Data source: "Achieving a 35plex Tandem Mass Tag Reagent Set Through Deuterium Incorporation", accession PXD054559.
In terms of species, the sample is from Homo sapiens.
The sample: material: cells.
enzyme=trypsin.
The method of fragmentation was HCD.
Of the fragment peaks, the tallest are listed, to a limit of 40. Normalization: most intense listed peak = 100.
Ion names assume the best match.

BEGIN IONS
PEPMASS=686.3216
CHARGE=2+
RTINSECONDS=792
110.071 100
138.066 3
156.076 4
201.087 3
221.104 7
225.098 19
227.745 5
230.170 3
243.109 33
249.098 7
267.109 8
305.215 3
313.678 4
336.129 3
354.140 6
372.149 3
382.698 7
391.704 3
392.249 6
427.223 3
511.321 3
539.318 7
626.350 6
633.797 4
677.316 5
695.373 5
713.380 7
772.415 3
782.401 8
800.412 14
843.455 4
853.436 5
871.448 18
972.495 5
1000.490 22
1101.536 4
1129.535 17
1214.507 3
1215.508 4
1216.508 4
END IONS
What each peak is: 243.109 [y2 +HS] | 372.149 [y3 +E] | 392.249 [b1 +[TMTpro]-S] | 539.318 [b2 +F] | 626.350 [b3 +S] | 713.380 [b4 +S] | 800.412 [b5 +S] | 871.448 [b6 +A] | 1000.490 [b7 +E] | 1129.535 [b8 +E] | 633.797 [b9++ +H] | 225.098 [y2-H2O] | 354.140 [y3-H2O] | 695.373 [b4-H2O] | 782.401 [b5-H2O] | 853.436 [b6-H2O] | 511.321 [a2] | 772.415 [a5] | 843.455 [a6] | 972.495 [a7] | 1101.536 [a8] | 677.316 [parent-H2O++] | 201.087 [int. AE] | 249.098 [int. EH-H2O] | 267.109 [int. EH] | 110.071 [immonium H] | 305.215 [cleaved tag]
Candidate peptides:
  [TMTpro]-SFSSSAEEHS 99%
Modified residues: a TMTpro tag on the N-terminus; Molecular formula: C51[13C]7H87N13[15N]2O23; Theoretical neutral mass: 1370.6275 Da; Intensity explained: 86%; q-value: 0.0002; Protein: Small glutamine-rich tetratricopeptide repeat-containing protein beta (SGTB, Q96EQ0); Protein positions: 295-304